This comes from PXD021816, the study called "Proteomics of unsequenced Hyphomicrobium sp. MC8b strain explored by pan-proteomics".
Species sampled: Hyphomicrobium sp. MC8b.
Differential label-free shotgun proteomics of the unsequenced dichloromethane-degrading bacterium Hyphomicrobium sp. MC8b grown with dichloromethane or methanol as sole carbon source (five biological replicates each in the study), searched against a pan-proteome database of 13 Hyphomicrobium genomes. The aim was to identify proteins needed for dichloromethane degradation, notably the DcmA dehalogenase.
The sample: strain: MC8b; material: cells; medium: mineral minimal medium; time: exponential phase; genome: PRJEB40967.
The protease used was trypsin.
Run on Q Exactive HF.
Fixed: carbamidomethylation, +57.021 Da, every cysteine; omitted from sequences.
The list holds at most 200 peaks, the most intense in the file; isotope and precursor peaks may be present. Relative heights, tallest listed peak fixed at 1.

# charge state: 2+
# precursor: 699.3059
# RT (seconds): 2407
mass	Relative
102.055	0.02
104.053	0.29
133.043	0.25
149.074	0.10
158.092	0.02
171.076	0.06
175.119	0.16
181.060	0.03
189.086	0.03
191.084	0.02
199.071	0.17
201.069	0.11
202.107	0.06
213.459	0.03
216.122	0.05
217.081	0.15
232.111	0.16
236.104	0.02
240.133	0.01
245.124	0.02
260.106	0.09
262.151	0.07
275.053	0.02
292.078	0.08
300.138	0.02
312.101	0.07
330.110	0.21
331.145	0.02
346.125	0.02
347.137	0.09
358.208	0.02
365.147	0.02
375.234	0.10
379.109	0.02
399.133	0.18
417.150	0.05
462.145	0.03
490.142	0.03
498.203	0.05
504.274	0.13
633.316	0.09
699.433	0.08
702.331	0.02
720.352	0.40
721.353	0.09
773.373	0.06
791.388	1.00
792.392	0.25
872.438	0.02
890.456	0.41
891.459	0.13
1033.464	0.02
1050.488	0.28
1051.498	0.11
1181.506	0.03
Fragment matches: 175.119 y1 +R, 262.151 y2 +S, 375.234 y3 +L, 504.274 y4 +E, 633.316 y5 +E, 720.352 y6 +S, 791.388 y7 +A, 890.456 y8 +V, 1050.488 y9 +C, 217.081 b2 +ES, 158.092 y1-NH3, 245.124 y2-NH3, 358.208 y3-NH3, 773.373 y7-H2O, 872.438 y8-H2O, 1033.464 y9-NH3, 199.071 b2-H2O, 330.110 b3-H2O, 490.142 b4-H2O, 102.055 a1, 189.086 a2, 232.111 int CV-CO, 260.106 int CV, 292.078 int MC, 331.145 int CVA, 346.125 int SEE, 379.109 int SMC, 104.053 immonium M, 133.043 immonium C(cam), 721.353 y6 M+1, 792.392 y7 M+1, 891.459 y8 M+1, 1051.498 y9 M+1
Assignment: ESMCVASEELSR
Confidence in the match: 99%
Alternatives: none in contention
Modifications: only the fixed ones
Precursor mass error: +0.7 ppm
Explained intensity: 81%
Backbone bonds with an ion: 10 of 11
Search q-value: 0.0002